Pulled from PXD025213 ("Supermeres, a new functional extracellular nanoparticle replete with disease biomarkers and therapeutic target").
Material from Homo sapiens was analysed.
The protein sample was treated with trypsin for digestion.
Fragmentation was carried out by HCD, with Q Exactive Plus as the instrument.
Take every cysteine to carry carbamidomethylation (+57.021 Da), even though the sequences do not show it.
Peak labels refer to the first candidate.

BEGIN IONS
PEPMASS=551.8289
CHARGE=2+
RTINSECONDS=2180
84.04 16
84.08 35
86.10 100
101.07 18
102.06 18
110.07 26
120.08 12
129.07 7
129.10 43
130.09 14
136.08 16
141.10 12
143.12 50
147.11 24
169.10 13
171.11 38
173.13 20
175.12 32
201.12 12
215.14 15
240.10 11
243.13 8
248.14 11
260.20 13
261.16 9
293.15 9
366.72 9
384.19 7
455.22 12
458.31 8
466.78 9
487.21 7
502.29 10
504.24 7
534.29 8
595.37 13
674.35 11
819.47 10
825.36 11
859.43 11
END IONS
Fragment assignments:
175.12	y1
458.31	y4
595.37	y5
366.72	y6++
819.47	y7
466.78	y8++
502.29	y9++
171.11	b2
143.12	a2
173.13	internal LS-CO
201.12	internal LS
86.10	imm L/I
110.07	imm H
ID: VALSHHLVAR
Estimated probability: 99%
Mods: none; Elemental formula: C49H83N17O12; Monoisotopic mass: 1101.6407 Da; Precursor error: +2.3 ppm; Matched intensity: 47%; Order not fixed by the main ion series: L7-A9